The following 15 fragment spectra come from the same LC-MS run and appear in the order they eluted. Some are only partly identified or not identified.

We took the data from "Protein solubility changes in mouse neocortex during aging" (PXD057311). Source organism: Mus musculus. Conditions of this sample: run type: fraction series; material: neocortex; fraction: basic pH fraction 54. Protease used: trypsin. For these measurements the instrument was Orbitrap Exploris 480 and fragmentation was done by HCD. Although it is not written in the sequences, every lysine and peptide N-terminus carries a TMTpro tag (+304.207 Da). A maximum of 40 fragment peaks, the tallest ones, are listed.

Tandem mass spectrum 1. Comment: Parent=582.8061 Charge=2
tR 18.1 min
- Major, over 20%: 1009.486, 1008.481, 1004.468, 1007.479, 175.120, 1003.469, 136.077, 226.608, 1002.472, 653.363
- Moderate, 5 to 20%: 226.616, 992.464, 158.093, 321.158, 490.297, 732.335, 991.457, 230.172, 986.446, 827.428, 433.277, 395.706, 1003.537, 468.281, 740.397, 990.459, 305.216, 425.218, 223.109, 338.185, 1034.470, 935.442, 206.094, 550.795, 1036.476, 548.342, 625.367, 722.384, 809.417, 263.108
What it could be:
#1 QGYSSYR [very strong]
Intensity explained: 31%; Cleavages seen: 6 of 6; From protein: Constitutive coactivator of peroxisome proliferator-activated receptor gamma (Fam120b, Q6RI63); Precursor neutral mass: 1163.598 Da; Order not shown by the fragments: none
Ion assignments: immonium Y (136.077) | y1-NH3+ (158.093) | y1+ (175.120) | cleaved tag (305.216) | y2-NH3+ (321.158) | y2+ (338.185) | y3+ (425.218) | b1+ (433.277) | b2+ (490.297) | a3+ (625.367) | b3+ (653.363) | b4-H2O+ (722.384) | y6+ (732.335) | b4+ (740.397) | b5-H2O+ (809.417) | b5+ (827.428)

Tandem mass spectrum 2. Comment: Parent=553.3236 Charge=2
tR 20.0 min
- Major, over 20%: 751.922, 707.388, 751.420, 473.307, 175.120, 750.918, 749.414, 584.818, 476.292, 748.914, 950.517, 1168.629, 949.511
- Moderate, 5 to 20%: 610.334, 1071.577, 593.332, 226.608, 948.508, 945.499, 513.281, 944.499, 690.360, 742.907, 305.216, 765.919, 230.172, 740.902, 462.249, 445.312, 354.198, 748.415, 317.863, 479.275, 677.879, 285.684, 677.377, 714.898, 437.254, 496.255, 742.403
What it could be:
#1 LQNAAER [weak]
Precursor neutral mass: 1104.633 Da
Ion assignments: y1+ (175.120) | cleaved tag (305.216)

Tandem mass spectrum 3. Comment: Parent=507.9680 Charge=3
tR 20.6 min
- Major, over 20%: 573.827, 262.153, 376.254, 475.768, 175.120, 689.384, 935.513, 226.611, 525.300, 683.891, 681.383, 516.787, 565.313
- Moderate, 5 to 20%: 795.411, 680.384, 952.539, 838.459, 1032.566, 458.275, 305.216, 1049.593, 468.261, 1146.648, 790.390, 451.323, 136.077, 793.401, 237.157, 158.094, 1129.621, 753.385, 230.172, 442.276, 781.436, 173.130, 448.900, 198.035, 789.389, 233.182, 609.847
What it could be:
#1 APPPGPSRPSVR [strong]
Intensity explained: 52%; Cleavages seen: 5 of 11; From protein: Splicing regulator ARVCF (Arvcf, P98203); Precursor neutral mass: 1520.882 Da; Order not shown by the fragments: P4-R8, P9-V11
Ion assignments: y1-NH3+ (158.094) | y1+ (175.120) | cleaved tag (305.216) | b1+ (376.254) | y4+ (458.275) | y9-NH3++ (468.261) | y10-NH3++ (516.787) | y10++ (525.300) | y11-NH3++ (565.313) | y11++ (573.827) | y7-NH3+ (781.436) | y8-NH3+ (838.459) | y9-NH3+ (935.513) | y9+ (952.539) | y10-NH3+ (1032.566) | y10+ (1049.593) | y11-NH3+ (1129.621) | y11+ (1146.648)

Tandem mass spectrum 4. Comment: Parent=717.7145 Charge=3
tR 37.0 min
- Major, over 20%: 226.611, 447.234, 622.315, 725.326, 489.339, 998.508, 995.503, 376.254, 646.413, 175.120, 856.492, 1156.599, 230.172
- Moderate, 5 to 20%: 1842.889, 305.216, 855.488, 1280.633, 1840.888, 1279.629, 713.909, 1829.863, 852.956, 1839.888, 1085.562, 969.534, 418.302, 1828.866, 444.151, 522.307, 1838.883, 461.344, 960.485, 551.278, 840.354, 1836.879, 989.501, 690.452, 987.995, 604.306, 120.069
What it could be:
#1 GTTSEKVDYDSQGR [strong]
Intensity explained: 24%; Cleavages seen: 4 of 13; From protein: Teneurin-3 (Tenm3, Q9WTS6); Precursor neutral mass: 2150.122 Da; Order not shown by the fragments: G1-V7, Y9-D10, S11-G13
Ion assignments: y1+ (175.120) | cleaved tag (305.216) | y4+ (447.234) | b8++ (713.909) | y6+ (725.326) | y7+ (840.354) | b10++ (852.956)

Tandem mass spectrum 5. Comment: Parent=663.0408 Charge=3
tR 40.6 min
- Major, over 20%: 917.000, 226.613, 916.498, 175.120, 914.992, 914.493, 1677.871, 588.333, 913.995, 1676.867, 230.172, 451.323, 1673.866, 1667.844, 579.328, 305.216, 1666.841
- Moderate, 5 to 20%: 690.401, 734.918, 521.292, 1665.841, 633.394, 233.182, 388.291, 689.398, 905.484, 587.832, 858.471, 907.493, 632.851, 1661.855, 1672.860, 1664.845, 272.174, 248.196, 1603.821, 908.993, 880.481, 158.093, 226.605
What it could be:
#1 TDESKESQSLVR [strong]
Intensity explained: 13%; Cleavages seen: 3 of 11; From protein: alpha-1,2-Mannosidase (Man1c1, Q6NXK9); Precursor neutral mass: 1986.101 Da; Order not shown by the fragments: T1-D2, E3-E6, S7-V11
Ion assignments: y1-NH3+ (158.093) | y1+ (175.120) | cleaved tag (305.216) | b2+ (521.292) | y6+ (689.398)

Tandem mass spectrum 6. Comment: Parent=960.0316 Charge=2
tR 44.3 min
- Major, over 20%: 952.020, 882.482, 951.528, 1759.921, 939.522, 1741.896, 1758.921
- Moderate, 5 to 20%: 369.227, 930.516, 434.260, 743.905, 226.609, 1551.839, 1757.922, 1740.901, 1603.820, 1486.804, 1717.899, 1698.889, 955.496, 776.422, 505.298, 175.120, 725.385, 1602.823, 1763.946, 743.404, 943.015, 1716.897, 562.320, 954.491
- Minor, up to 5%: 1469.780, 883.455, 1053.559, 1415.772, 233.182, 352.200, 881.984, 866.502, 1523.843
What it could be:
#1 EAGYSAAVGVGQRPPR [very strong]
Intensity explained: 17%; Cleavages seen: 9 of 15; From protein: IQ motif and SEC7 domain-containing protein 2 (Iqsec2, Q5DU25); Precursor neutral mass: 1918.049 Da; Order not shown by the fragments: S5-A6, G9-R13
Ion assignments: y1+ (175.120) | y3-NH3+ (352.200) | y3+ (369.227) | b1+ (434.260) | b2+ (505.298) | b3+ (562.320) | b4+ (725.385) | y15++ (743.404) | y8+ (866.502) | b6+ (883.455) | b7+ (954.491) | b8+ (1053.559)

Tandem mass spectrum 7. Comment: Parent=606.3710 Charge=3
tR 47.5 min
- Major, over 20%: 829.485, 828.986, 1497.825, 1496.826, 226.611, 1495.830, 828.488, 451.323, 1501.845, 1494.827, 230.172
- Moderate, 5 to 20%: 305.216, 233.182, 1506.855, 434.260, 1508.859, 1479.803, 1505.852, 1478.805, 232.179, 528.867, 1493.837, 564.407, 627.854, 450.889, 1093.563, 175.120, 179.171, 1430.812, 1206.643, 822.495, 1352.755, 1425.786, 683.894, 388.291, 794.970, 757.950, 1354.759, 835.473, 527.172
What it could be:
#1 EKEEELK [weak]
#2 EEKEELK [very weak]
Precursor neutral mass: 1816.091 Da
Ion assignments (best match): cleaved tag (305.216) | b1+ (434.260) | y1+ (451.323) | y2+ (564.407) | b6++ (683.894) | y4+ (822.495)

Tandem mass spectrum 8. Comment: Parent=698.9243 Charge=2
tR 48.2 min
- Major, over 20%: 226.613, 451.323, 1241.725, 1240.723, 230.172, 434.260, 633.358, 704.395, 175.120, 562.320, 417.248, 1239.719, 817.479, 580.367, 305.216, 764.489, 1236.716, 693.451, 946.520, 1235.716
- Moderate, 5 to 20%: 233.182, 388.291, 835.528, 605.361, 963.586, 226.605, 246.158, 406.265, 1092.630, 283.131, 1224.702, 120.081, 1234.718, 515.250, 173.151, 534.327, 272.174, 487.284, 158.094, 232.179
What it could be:
#1 EQAALEK [very strong]
Intensity explained: 45%; Cleavages seen: 6 of 6; From protein: Coiled-coil domain-containing protein 93 (Ccdc93, Q7TQK5); Precursor neutral mass: 1395.834 Da; Order not shown by the fragments: none
Ion assignments: cleaved tag (305.216) | a1+ (406.265) | b1+ (434.260) | y1+ (451.323) | a2+ (534.327) | b2+ (562.320) | y2+ (580.367) | a3+ (605.361) | b3+ (633.358) | y3+ (693.451) | b4+ (704.395) | y4+ (764.489) | b5+ (817.479) | y5+ (835.528) | b6+ (946.520) | y6+ (963.586)

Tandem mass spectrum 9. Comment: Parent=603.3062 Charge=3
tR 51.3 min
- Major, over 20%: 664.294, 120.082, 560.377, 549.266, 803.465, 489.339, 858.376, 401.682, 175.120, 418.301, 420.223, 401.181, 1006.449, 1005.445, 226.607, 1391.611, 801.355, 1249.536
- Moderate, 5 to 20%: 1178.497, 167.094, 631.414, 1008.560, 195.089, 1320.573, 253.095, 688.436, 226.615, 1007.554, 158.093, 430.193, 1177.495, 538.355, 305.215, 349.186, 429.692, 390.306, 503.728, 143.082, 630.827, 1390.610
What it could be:
#1 LAAAGDFGHDEASSR [very strong]
Intensity explained: 83%; Cleavages seen: 13 of 14; From protein: Spectrin beta chain (Sptbn4, Q8VIE5); Precursor neutral mass: 1806.897 Da; Order not shown by the fragments: none
Ion assignments: immonium F (120.082) | AA internal (143.082) | y1-NH3+ (158.093) | GH-CO internal (167.094) | y1+ (175.120) | GH internal (195.089) | HD internal (253.095) | cleaved tag (305.215) | y3+ (349.186) | a1+ (390.306) | y7++ (401.181) | b1+ (418.301) | y4+ (420.223) | y8++ (429.692) | y8++ isotope (430.193) | b2+ (489.339) | y5+ (549.266) | b3+ (560.377) | b4+ (631.414) | y6+ (664.294) | b5+ (688.436) | y7+ (801.355) | b6+ (803.465) | y8+ (858.376) | y9+ (1005.445) | y9+ isotope (1006.449) | b8+ (1007.554) | b8+ isotope (1008.560) | y11+ (1177.495) | y14+ (1390.610)

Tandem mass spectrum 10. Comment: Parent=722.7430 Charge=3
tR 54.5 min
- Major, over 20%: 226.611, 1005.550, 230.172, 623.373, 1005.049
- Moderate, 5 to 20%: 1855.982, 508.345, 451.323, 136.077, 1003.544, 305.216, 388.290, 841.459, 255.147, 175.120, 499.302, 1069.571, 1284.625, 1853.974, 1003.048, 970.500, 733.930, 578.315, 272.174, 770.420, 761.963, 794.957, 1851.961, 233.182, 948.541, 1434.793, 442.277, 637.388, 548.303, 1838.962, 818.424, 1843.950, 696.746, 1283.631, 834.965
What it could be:
#1 GTDSKVEAAAEVQPR [very strong]
Intensity explained: 22%; Cleavages seen: 8 of 14; From protein: Centrosomal protein of 170 kDa (Cep170, Q6A065); Precursor neutral mass: 2165.207 Da; Order not shown by the fragments: G1-D3, S4-K5, A9-E11, V12-Q13
Ion assignments: y1+ (175.120) | y2-NH3+ (255.147) | y2+ (272.174) | cleaved tag (305.216) | y4+ (499.302) | b3+ (578.315) | y7+ (770.420) | y12++ (794.957) | y8+ (841.459) | y9+ (970.500) | y10+ (1069.571)

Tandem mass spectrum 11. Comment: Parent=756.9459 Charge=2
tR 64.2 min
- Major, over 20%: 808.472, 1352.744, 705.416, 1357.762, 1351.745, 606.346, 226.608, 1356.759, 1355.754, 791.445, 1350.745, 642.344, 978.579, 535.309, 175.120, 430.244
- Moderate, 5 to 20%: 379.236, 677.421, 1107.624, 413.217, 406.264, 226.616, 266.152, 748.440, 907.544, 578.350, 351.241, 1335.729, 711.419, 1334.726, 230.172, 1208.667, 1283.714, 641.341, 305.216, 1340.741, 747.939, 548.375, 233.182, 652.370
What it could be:
#1 TEAVPPALPASR [very strong]
Intensity explained: 52%; Cleavages seen: 7 of 11; From protein: Pannexin-2 (Panx2, Q6IMP4); Precursor neutral mass: 1511.877 Da; Order not shown by the fragments: P6-L8, P9-S11
Ion assignments: y1+ (175.120) | PPA internal (266.152) | cleaved tag (305.216) | PPAL internal (379.236) | b1+ (406.264) | y4-NH3+ (413.217) | y4+ (430.244) | b2+ (535.309) | a3+ (578.350) | b3+ (606.346) | a4+ (677.421) | b4+ (705.416) | y7+ (711.419) | precursor-H2O++ (747.939) | precursor-H2O++ isotope (748.440) | y8-NH3+ (791.445) | y8+ (808.472) | y9+ (907.544) | y10+ (978.579) | y11+ (1107.624)

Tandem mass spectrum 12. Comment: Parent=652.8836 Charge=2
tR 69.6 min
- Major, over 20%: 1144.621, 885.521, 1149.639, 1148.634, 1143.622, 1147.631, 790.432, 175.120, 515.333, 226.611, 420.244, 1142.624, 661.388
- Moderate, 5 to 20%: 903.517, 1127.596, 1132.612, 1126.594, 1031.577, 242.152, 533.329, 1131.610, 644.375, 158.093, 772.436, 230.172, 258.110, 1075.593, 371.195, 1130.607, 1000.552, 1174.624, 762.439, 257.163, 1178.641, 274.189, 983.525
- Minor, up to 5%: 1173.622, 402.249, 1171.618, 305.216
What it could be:
#1 DLQELQVR [very strong]
Intensity explained: 40%; Cleavages seen: 7 of 7; From protein: Nesprin-1 (Syne1, Q6ZWR6); Precursor neutral mass: 1303.753 Da; Order not shown by the fragments: none
Ion assignments: y1-NH3+ (158.093) | y1+ (175.120) | y2-NH3+ (257.163) | y2+ (274.189) | cleaved tag (305.216) | LQE internal (371.195) | y3+ (402.249) | b1+ (420.244) | y4+ (515.333) | b2+ (533.329) | y5+ (644.375) | b3+ (661.388) | a4+ (762.439) | y6+ (772.436) | b4+ (790.432) | y7+ (885.521) | b5+ (903.517) | b6+ (1031.577)

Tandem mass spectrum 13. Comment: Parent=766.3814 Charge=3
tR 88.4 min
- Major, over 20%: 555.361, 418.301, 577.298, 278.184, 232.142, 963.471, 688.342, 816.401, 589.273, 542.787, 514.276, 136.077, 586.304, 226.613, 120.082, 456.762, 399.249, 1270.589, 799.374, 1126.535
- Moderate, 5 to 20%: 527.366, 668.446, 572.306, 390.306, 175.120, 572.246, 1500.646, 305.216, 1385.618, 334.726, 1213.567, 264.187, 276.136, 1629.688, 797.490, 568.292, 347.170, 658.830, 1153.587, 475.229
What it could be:
#1 IHIEDDGSYFQVNQDGR [very strong]
Intensity explained: 94%; Cleavages seen: 16 of 16; From protein: Cytosolic iron-sulfur assembly component 3 (Ciao3, Q7TMW6); Precursor neutral mass: 2296.122 Da; Order not shown by the fragments: none
Ion assignments: immonium F (120.082) | immonium Y (136.077) | y1+ (175.120) | y2+ (232.142) | FQ internal (276.136) | b2++ (278.184) | cleaved tag (305.216) | b3++ (334.726) | y3+ (347.170) | a1+ (390.306) | b4++ (399.249) | b1+ (418.301) | b5++ (456.762) | y4+ (475.229) | b6++ (514.276) | a2+ (527.366) | b7++ (542.787) | b2+ (555.361) | y5-NH3+ (572.246) | b8-H2O++ (577.298) | b8++ (586.304) | y5+ (589.273) | b9-H2O++ (658.830) | b3+ (668.446) | y6+ (688.342) | b4+ (797.490) | y7-NH3+ (799.374) | y7+ (816.401) | y8+ (963.471) | y9+ (1126.535) | b8-H2O+ (1153.587) | y10+ (1213.567) | y11+ (1270.589) | y12+ (1385.618) | y13+ (1500.646) | y14+ (1629.688)

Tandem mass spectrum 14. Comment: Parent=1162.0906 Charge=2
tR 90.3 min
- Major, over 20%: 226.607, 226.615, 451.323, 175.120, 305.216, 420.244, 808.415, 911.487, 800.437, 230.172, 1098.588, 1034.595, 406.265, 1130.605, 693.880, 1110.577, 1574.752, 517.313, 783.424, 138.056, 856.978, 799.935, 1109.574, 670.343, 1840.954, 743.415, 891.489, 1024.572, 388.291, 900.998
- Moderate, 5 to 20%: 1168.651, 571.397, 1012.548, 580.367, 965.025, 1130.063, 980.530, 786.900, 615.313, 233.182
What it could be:
#1 TPSAETPSEPVDWTFAQR [weak]
Precursor neutral mass: 2322.167 Da
Ion assignments: y1+ (175.120) | cleaved tag (305.216) | b1+ (406.265) | y6+ (808.415) | b6+ (891.489)

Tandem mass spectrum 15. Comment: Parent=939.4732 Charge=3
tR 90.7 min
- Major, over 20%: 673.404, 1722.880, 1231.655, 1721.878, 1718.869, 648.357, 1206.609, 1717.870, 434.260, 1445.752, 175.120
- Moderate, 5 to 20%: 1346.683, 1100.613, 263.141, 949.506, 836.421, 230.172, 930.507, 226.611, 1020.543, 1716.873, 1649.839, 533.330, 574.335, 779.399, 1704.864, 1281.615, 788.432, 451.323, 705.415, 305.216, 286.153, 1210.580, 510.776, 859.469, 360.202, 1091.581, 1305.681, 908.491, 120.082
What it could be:
#1 LATDLPGHADEVYAVDWSPDGQR [weak]
Precursor neutral mass: 2815.398 Da
Ion assignments: y1+ (175.120) | y2-NH3+ (286.153) | cleaved tag (305.216) | y3+ (360.202) | b10++ (648.357) | b4+ (705.415)